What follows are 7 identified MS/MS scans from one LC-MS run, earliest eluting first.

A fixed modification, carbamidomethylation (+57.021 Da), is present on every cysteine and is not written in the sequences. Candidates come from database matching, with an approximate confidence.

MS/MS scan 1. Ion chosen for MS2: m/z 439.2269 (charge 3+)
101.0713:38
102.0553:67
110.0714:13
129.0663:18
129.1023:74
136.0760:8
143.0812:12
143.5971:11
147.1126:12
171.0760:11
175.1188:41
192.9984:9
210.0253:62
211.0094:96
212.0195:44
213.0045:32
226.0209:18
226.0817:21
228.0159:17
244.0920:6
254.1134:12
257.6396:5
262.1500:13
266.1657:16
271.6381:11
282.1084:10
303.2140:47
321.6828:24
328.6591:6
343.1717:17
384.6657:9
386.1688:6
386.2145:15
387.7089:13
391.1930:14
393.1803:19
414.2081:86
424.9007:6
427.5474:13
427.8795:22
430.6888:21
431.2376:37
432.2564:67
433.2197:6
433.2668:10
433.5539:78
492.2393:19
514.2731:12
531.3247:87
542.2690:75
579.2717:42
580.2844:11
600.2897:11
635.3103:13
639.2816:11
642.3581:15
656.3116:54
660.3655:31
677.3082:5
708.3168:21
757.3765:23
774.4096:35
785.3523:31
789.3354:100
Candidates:
1. REGAQNEVEKR (prob. 0.99)
Calculated monoisotopic mass: 1314.6640 Da
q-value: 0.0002
Protein: ATPase family gene 2 protein homolog A (AFG2A, Q8NB90)
Location: 462-472
Taxon: Homo sapiens
Annotated peaks: [(101.0713, "Q immonium"), (102.0553, "E immonium"), (129.0663, "int GA"), (143.5971, "y2-NH3++"), (175.1188, "y1+"), (226.0817, "int NE-H2O"), (244.0920, "int NE"), (266.1657, "y4++"), (271.6381, "b5++"), (303.2140, "y2+"), (321.6828, "y5-H2O++"), (328.6591, "b6++"), (343.1717, "b3+"), (384.6657, "b7-NH3++"), (386.1688, "int EGAQ"), (386.2145, "a4+"), (387.7089, "y6++"), (393.1803, "b7++"), (414.2081, "b4+"), (432.2564, "y3+"), (433.5539, "prec-NH3+++"), (514.2731, "a5+"), (531.3247, "y4+"), (542.2690, "b5+"), (580.2844, "y10++"), (639.2816, "b6-NH3+"), (642.3581, "y5-H2O+"), (656.3116, "b6+"), (660.3655, "y5+"), (757.3765, "y6-NH3+"), (774.4096, "y6+"), (785.3523, "b7+")]

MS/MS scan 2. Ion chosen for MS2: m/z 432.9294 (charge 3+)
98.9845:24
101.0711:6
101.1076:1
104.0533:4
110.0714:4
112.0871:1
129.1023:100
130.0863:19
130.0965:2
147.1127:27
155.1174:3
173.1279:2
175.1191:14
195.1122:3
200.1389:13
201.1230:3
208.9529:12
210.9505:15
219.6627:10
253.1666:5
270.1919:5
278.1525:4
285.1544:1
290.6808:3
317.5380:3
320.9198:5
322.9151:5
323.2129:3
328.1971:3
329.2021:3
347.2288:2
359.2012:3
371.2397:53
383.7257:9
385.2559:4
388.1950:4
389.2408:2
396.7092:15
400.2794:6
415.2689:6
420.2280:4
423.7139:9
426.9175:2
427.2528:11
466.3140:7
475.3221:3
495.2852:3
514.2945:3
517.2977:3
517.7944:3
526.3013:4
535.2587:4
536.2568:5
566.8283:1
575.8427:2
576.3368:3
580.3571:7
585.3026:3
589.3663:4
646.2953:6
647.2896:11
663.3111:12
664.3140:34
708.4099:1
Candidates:
1. LRPVNQNKTVK (prob. 0.99)
Calculated monoisotopic mass: 1295.7674 Da
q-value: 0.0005
Protein: RNA-binding protein FXR1 (FXR1, P51114)
Location: 112-122
Taxon: Homo sapiens
Annotated peaks: [(101.0711, "Q immonium"), (101.1076, "K immonium"), (112.0871, "R-NH3 immonium"), (129.1023, "y1-H2O+"), (130.0863, "y1-NH3+"), (147.1127, "y1+"), (175.1191, "b3-H2O++"), (253.1666, "b2-NH3+"), (270.1919, "b2+"), (290.6808, "b5++"), (347.2288, "y3+"), (427.2528, "prec-NH3+++"), (466.3140, "b4+"), (475.3221, "y4+"), (514.2945, "y9++"), (517.2977, "b9-H2O++"), (517.7944, "b9-NH3++"), (526.3013, "b9++"), (566.8283, "b10-H2O++"), (575.8427, "b10++"), (580.3571, "b5+"), (589.3663, "y5+"), (708.4099, "b6+")]

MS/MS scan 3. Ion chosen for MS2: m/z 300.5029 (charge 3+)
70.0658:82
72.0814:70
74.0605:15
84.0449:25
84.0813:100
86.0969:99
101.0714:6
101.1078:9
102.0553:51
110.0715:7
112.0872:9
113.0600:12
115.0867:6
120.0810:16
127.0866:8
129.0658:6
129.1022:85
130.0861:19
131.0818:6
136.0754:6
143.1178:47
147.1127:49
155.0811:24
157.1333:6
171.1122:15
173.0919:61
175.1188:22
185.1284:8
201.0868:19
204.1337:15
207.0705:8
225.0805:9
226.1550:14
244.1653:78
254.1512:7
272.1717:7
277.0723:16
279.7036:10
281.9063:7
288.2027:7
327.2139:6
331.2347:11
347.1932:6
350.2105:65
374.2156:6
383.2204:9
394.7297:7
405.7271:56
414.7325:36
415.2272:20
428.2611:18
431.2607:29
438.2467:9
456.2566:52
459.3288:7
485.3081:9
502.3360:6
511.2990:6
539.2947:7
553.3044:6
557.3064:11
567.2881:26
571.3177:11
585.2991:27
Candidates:
1. AEGIREPK (prob. 0.95)
Calculated monoisotopic mass: 898.4872 Da
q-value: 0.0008
Protein: 28S rRNA (cytosine(4447)-C(5))-methyltransferase (NOP2, P46087)
Location: 686-693
Taxon: Homo sapiens
Annotated peaks: [(70.0658, "P immonium"), (74.0605, "y1++"), (84.0449, "E-H2O immonium"), (84.0813, "K-NH3 immonium"), (86.0969, "L/I immonium"), (101.1078, "K immonium"), (102.0553, "E immonium"), (112.0872, "R-NH3 immonium"), (129.1022, "y1-H2O+"), (130.0861, "y1-NH3+"), (147.1127, "y1+"), (173.0919, "a2+"), (201.0868, "b2+"), (226.1550, "y2-H2O+"), (244.1653, "y2+"), (327.2139, "int GIR"), (350.2105, "y6++"), (405.7271, "y7-H2O++"), (414.7325, "y7++"), (456.2566, "int EGIR"), (511.2990, "y4-H2O+")]

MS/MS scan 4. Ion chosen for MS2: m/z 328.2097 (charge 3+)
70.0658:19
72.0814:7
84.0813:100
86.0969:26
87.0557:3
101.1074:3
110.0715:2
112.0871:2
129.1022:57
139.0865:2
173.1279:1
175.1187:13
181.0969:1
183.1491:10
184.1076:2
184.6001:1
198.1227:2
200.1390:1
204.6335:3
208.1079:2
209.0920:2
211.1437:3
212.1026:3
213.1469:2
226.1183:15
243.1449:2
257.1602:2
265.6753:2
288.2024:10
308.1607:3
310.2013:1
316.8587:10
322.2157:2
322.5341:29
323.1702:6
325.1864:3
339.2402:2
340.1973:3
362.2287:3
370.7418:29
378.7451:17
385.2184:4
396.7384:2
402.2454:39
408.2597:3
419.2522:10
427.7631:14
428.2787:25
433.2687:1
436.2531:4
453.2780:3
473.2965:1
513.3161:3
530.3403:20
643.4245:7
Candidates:
1. KNPLKNLR (prob. 0.99)
Calculated monoisotopic mass: 981.6083 Da
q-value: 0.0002
Protein: Large ribosomal subunit protein uL4 (RPL4, P36578)
Location: 316-323
Taxon: Homo sapiens
Annotated peaks: [(70.0658, "P immonium"), (84.0813, "K-NH3 immonium"), (86.0969, "L/I immonium"), (87.0557, "N immonium"), (101.1074, "a1+"), (112.0871, "R-NH3 immonium"), (175.1187, "y1+"), (183.1491, "int PL-CO"), (184.1076, "int NP-CO"), (211.1437, "int PL"), (212.1026, "int NP"), (226.1183, "b2-NH3+"), (243.1449, "b2+"), (257.1602, "y4-NH3++"), (265.6753, "y4++"), (288.2024, "y2+"), (322.2157, "y5++"), (322.5341, "prec-NH3+++"), (323.1702, "b3-NH3+"), (325.1864, "int NPL"), (339.2402, "int PLK"), (340.1973, "b3+"), (362.2287, "y6-NH3++"), (370.7418, "y6++"), (385.2184, "y3-NH3+"), (402.2454, "y3+"), (419.2522, "y7-NH3++"), (427.7631, "y7++"), (436.2531, "b4-NH3+"), (453.2780, "b4+"), (513.3161, "y4-NH3+"), (530.3403, "y4+"), (643.4245, "y5+")]

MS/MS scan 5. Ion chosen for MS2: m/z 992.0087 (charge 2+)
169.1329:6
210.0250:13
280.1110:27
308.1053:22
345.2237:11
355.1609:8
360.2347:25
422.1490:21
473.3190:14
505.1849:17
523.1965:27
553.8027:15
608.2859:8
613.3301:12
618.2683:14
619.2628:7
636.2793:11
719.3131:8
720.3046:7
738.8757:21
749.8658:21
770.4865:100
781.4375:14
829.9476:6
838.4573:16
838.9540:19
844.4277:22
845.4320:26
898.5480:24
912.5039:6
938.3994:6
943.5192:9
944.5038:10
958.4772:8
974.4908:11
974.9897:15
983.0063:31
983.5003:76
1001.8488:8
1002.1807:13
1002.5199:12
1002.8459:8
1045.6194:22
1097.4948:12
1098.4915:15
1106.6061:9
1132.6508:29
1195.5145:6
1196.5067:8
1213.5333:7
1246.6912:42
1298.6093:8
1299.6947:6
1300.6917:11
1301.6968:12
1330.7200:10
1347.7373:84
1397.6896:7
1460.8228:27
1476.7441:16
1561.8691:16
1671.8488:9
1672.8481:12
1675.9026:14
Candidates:
1. CFNTLTNSFQPSLLGRK (prob. 0.99)
Calculated monoisotopic mass: 1982.0044 Da
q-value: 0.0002
Protein: Double-stranded RNA-specific adenosine deaminase (ADAR, P55265)
Location: 851-867
Taxon: Homo sapiens
Annotated peaks: [(280.1110, "a2+"), (308.1053, "b2+"), (360.2347, "y3+"), (422.1490, "b3+"), (473.3190, "y4+"), (505.1849, "b4-H2O+"), (523.1965, "b4+"), (608.2859, "a5+"), (618.2683, "b5-H2O+"), (636.2793, "b5+"), (719.3131, "b6-H2O+"), (720.3046, "b6-NH3+"), (770.4865, "y7+"), (781.4375, "y14++"), (829.9476, "y15-NH3++"), (838.4573, "y15++"), (838.9540, "y15++ isotope"), (898.5480, "y8+"), (938.3994, "b8+"), (983.0063, "prec-H2O++"), (983.5003, "prec-NH3++"), (1045.6194, "y9+"), (1132.6508, "y10+"), (1195.5145, "b10-H2O+"), (1196.5067, "b10-NH3+"), (1213.5333, "b10+"), (1246.6912, "y11+"), (1330.7200, "y12-NH3+"), (1347.7373, "y12+"), (1460.8228, "y13+"), (1561.8691, "y14+"), (1675.9026, "y15+")]

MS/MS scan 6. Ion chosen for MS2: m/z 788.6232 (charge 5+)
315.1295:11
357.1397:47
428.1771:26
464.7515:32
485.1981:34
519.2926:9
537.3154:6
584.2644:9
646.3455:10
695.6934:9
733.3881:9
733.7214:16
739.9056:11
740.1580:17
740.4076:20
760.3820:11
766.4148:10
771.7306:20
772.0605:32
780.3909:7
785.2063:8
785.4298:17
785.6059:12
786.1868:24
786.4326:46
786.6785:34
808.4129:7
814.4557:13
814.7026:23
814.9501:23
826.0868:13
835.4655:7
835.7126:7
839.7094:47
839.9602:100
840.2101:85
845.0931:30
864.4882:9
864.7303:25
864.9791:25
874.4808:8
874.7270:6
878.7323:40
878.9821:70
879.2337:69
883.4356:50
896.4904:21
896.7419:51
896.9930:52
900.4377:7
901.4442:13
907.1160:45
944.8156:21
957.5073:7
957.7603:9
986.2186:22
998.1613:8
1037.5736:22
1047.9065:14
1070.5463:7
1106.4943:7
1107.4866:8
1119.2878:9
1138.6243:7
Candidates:
1. [+42.0106]-AGGEAGVTLGQPHLSRQDLTTLDVTKLTPLSHEVISR (prob. 0.90)
Calculated monoisotopic mass: 3938.0861 Da
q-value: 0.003
Annotated peaks: [(357.1397, "b4+"), (428.1771, "b5+"), (485.1981, "b6+"), (519.2926, "y9++"), (584.2644, "b7+"), (740.4076, "y6+"), (780.3909, "b9-H2O+"), (785.2063, "prec-NH3^5"), (900.4377, "b18-NH3++"), (986.2186, "y26+++"), (1037.5736, "y9+"), (1047.9065, "y28+++"), (1119.2878, "y30+++"), (1138.6243, "y10+")]

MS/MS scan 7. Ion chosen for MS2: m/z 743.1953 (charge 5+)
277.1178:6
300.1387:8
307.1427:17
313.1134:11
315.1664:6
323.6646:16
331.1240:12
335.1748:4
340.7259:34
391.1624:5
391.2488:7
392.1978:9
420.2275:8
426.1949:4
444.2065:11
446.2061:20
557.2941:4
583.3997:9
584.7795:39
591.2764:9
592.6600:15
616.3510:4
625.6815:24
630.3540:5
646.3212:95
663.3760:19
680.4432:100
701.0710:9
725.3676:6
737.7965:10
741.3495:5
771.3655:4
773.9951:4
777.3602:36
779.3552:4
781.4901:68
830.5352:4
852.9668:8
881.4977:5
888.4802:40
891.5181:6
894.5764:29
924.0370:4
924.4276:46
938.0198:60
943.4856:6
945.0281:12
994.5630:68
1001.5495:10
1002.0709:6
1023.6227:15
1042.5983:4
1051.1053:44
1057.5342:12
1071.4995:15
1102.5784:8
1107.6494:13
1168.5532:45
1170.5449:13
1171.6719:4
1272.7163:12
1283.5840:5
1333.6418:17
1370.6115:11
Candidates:
1. VLKNHELSGLNKEELAVLLLQSDPFFMPEICK (prob. 0.90)
Calculated monoisotopic mass: 3710.9416 Da
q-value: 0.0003
Protein: Zinc finger CCCH-type antiviral protein 1 (ZC3HAV1, Q7Z2W4)
Location: 120-151
Taxon: Homo sapiens
Annotated peaks: [(307.1427, "y2+"), (313.1134, "int QSD-H2O"), (323.6646, "y5++"), (331.1240, "int QSD"), (392.1978, "int PFF"), (420.2275, "y3+"), (444.2065, "int LQSD"), (584.7795, "y9++"), (592.6600, "b16+++"), (625.6815, "b17+++"), (646.3212, "y5+"), (663.3760, "b18+++"), (701.0710, "b19+++"), (777.3602, "y6+"), (852.9668, "b15++"), (888.4802, "b16++"), (924.4276, "y7+"), (938.0198, "b17++"), (994.5630, "b18++"), (1042.5983, "b19-NH3++"), (1051.1053, "b19++"), (1071.4995, "y8+"), (1107.6494, "b20++"), (1168.5532, "y9+"), (1171.6719, "b21++"), (1283.5840, "y10+"), (1370.6115, "y11+")]

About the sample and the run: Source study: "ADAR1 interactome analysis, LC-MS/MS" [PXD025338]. Organism: Homo sapiens. Sample details: strain: HEK-293T; material: cells. Protease used: trypsin. Acquisition details: instrument Q Exactive, fragmentation HCD.